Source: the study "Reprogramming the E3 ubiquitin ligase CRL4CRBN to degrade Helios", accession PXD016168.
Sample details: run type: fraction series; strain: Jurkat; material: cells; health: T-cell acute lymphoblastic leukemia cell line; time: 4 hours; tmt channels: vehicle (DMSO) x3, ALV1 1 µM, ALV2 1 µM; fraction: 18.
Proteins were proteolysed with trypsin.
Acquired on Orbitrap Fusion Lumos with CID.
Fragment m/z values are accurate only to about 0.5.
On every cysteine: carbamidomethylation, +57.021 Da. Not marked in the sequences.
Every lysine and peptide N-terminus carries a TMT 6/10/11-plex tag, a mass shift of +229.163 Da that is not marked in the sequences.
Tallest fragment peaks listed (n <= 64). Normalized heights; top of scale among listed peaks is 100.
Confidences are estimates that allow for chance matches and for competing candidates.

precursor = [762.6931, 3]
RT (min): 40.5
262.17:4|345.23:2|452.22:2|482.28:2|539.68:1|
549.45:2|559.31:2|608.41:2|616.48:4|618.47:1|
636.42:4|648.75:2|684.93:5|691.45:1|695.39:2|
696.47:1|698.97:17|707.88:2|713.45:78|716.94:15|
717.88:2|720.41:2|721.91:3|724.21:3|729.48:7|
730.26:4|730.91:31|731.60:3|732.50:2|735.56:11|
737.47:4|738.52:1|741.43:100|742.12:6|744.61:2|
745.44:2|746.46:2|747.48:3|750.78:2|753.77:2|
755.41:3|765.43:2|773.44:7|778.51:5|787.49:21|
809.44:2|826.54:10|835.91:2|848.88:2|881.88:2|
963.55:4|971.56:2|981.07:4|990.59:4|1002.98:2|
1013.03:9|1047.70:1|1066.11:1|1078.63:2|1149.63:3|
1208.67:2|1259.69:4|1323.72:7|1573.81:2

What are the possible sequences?
DFGSEPQM[+15.9949]ADHLPPQESR, very high

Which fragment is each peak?
262.17: y_2 | 616.48: y_5 | 713.45: y_6 | 826.54: y_7 | 963.55: y_8 | 482.28: y_8 2+ | 1078.63: y_9 | 1149.63: y_10 | 971.56: y_17 2+ | 345.23: b_1 | 636.42: b_4 | 765.43: b_5 | 990.59: b_7 | 1208.67: b_9 | 1323.72: b_10 | 730.91: b_11 2+ | 1573.81: b_12 | 787.49: b_12 2+ | 1013.03: b_16 2+ | 809.44: y_7-NH3 | 747.48: b_5-H2O | 721.91: b_11-H2O 2+ | 778.51: b_12-H2O 2+ | 737.47: a_5